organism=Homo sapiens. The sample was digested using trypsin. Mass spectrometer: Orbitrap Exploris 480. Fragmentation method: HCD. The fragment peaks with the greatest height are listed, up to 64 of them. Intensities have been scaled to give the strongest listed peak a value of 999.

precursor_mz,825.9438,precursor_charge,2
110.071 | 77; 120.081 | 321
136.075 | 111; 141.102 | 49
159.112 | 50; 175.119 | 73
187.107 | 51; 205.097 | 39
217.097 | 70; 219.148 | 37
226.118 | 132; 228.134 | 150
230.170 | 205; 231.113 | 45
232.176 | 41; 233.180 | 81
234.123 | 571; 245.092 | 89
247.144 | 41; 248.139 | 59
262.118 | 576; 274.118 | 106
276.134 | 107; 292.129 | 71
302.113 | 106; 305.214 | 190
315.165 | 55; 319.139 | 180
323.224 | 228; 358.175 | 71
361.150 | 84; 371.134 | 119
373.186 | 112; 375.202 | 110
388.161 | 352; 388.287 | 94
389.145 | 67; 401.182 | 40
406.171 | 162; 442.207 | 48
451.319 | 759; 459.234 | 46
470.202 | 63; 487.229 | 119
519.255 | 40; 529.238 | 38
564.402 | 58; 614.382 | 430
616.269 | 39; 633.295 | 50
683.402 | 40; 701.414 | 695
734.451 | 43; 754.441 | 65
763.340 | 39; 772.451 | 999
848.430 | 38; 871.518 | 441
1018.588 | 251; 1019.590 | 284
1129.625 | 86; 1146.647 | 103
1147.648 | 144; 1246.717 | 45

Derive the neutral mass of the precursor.
1649.873 Da, found by subtracting 1.00728 from the m/z and multiplying the difference by 2.

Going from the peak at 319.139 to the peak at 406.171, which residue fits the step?
Gap: 87.032 | Match: serine (S) | Residue mass: 87.032

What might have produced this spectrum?
- NFGSVQFVASYK(tmtpro): 99%

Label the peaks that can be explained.
120.08: immonium F, 136.08: immonium Y, 159.11: int SV-28, 187.11: int SV, 205.10: int FG, 219.15: int FV-28, 228.13: int VQ, 234.12: a2, 245.09: b2-17, 247.14: int FV, 248.14: int QF-28, 262.12: b2, 274.12: int FGS-18, 276.13: int QF, 292.13: int FGS, 302.11: b3-17, 305.21: whole tag, 315.17: int SVQ, 319.14: b3, 375.20: int VQF, 388.16: b4-18, 389.15: b4-17, 406.17: b4, 451.32: y1, 487.23: b5-18, 614.38: y2, 616.27: b6-17, 633.30: b6, 683.40: y3-18, 701.41: y3, 754.44: y4-18, 763.34: b7-17, 772.45: y4, 871.52: y5, 1018.59: y6, 1019.59: y6 M+1, 1129.63: y7-17, 1146.65: y7, 1147.65: y7 M+1

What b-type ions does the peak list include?
b2, b3, b4 and b6.